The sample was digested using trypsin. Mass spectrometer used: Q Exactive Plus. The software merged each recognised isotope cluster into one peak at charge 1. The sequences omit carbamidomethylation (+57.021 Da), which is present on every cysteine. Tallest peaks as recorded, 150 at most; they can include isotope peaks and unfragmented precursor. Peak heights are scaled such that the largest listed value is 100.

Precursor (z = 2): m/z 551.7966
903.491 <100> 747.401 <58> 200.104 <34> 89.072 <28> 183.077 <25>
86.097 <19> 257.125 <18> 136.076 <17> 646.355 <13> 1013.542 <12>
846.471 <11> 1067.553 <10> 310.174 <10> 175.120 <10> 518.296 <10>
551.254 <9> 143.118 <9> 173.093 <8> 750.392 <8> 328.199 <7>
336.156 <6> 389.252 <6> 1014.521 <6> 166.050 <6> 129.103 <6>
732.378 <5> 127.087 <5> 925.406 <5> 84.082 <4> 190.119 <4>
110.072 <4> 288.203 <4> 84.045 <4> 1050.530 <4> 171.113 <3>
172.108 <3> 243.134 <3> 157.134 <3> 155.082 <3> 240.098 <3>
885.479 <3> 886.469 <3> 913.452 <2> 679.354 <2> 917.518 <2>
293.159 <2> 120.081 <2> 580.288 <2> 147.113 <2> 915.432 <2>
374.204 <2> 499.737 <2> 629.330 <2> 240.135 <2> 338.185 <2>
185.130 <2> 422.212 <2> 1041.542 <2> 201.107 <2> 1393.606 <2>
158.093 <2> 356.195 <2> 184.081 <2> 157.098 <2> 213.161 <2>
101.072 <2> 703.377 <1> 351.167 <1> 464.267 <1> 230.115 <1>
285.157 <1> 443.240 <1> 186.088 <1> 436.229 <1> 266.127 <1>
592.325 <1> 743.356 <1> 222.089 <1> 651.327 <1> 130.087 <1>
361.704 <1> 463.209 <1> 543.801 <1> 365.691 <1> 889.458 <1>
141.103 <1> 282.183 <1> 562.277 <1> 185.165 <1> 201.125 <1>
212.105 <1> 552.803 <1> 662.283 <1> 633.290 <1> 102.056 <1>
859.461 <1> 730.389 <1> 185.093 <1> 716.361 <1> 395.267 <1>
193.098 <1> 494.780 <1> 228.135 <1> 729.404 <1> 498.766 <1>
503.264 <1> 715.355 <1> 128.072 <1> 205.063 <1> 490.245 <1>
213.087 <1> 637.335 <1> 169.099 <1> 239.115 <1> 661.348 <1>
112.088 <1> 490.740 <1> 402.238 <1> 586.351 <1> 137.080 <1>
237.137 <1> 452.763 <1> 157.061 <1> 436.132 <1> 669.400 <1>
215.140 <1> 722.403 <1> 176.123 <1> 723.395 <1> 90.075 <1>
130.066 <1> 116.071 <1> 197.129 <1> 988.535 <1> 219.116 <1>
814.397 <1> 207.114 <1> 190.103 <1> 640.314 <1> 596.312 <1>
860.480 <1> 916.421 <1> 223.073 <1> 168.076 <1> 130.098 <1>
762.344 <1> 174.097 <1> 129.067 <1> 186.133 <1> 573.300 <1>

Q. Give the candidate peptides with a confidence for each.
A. AQGVTQETLR [99%]

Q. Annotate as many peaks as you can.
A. 84.045 E-H2O immonium, 86.097 L/I immonium, 101.072 Q immonium, 102.056 E immonium, 112.088 R-NH3 immonium, 129.103 internal-GV-CO, 157.098 internal-GV, 158.093 y1-NH3, 172.108 a2, 175.120 y1, 176.123 y1 M+1, 183.077 b2-NH3, 184.081 b2-NH3 M+1, 186.088 internal-QG, 197.129 internal-TL-H2O, 200.104 b2, 201.107 b2 M+1, 201.125 internal-VT, 212.105 internal-TQ-H2O, 215.140 internal-TL, 230.115 internal-TQ, 239.115 b3-H2O, 240.098 b3-NH3, 257.125 b3, 285.157 internal-QGV, 288.203 y2, 328.199 a4, 338.185 b4-H2O, 356.195 b4, 365.691 y6-NH3^2, 374.204 y6^2, 389.252 y3, 443.240 y8-H2O^2, 518.296 y4, 629.330 y5-NH3, 646.355 y5, 747.401 y6, 846.471 y7, 885.479 y8-H2O, 886.469 y8-NH3, 903.491 y8, 1013.542 y9-H2O, 1014.521 y9-NH3

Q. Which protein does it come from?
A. Tryptophan--tRNA ligase (TUM16652_51260, A0ABD0C226), residues 313 to 322 (not unique: other genes encoding it, 1).

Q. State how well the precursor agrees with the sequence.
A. The calculated m/z equals 551.7962; accordingly, the error equals +0.7 ppm.

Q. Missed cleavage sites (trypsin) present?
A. The peptide contains none.